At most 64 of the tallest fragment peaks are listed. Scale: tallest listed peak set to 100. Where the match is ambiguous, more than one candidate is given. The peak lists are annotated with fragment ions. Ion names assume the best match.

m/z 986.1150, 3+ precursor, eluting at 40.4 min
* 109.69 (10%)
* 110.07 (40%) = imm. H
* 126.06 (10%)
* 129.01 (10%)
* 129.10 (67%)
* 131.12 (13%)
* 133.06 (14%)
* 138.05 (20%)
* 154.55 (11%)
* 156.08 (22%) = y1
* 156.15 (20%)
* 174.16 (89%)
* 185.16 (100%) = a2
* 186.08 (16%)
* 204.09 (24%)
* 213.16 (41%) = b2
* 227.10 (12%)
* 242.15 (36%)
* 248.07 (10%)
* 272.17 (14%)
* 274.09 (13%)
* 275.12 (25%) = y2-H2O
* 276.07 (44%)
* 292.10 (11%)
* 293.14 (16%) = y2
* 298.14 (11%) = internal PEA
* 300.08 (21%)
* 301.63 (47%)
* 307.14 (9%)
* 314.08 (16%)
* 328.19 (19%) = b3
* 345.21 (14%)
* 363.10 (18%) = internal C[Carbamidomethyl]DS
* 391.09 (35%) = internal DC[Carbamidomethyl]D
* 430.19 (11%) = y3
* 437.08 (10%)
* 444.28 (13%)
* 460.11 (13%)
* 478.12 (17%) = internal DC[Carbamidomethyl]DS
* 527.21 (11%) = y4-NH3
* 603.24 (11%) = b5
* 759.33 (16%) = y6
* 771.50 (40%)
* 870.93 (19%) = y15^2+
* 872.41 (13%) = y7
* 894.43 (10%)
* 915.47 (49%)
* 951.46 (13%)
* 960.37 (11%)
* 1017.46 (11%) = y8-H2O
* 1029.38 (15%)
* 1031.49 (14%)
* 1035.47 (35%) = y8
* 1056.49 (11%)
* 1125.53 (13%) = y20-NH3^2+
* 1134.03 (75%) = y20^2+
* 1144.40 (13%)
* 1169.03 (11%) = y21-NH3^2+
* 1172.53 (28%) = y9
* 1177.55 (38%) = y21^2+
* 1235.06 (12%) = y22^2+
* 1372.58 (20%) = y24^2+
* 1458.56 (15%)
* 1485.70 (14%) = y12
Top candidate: IVDC[Carbamidomethyl]DSPEANDAALEALHYINTNHHH - near certain
Mods: carbamidomethylation on C4 | Theoretical neutral mass: 2955.3206 Da | Bonds covered: 14 of 25 | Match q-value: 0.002 | Peptide ends: one end was not made by the enzyme

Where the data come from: Material from Xenopus laevis was analysed. Sample details: material: calvaria bone (frontoparietal); time: stage NF60 (metamorphic tadpole). The proteins were cleaved with trypsin. Fragmentation was carried out by HCD, with Q Exactive HF-X as the instrument.